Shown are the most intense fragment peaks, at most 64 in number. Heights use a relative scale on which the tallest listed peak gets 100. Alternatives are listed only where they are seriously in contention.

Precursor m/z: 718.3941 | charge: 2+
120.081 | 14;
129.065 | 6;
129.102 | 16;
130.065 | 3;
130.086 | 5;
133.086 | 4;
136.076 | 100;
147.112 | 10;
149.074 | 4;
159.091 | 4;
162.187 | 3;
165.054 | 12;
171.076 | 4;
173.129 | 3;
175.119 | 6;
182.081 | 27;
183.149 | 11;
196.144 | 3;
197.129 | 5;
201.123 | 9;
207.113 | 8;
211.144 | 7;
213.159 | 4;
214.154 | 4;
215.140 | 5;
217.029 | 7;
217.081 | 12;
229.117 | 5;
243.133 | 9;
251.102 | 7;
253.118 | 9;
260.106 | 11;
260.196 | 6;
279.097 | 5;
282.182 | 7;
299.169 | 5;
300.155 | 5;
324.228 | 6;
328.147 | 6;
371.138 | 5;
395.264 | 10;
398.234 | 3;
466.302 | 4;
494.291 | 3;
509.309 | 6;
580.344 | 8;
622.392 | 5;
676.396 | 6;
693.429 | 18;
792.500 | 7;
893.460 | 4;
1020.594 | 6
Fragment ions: y1+ = 182.081; y2+ = 253.118; b3+ = 282.182; b4+ = 395.264; b5+ = 466.302; b6+ = 580.344; b7+ = 693.429; b8+ = 792.500; b7-NH3+ = 676.396; int. PL-CO = 183.149; int. LD-CO = 201.123; int. PL = 211.144; int. IV = 213.159; int. LD = 229.117; int. DY-CO = 251.102; int. DY = 279.097; int. IAN = 299.169; int. PLI = 324.228; int. PLIAN = 509.309; int. PLIANI = 622.392; immonium Y = 136.076
Potential peptides: {"APLIANIVLDYAY": "high"}
Chemical formula: C69H106N14O19
Calculated mass: 1434.7759 Da
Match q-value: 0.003
Species: Aspergillus fumigatus
Order not fixed by the main ion series: A1-L3, L9-Y11

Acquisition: Biological source: Aspergillus fumigatus CEA10. Recorded for this sample: strain: CEA10; extract: SDS buffer extract. The digest was prepared with trypsin. The mass spectrometer used for acquisition was Q Exactive HF.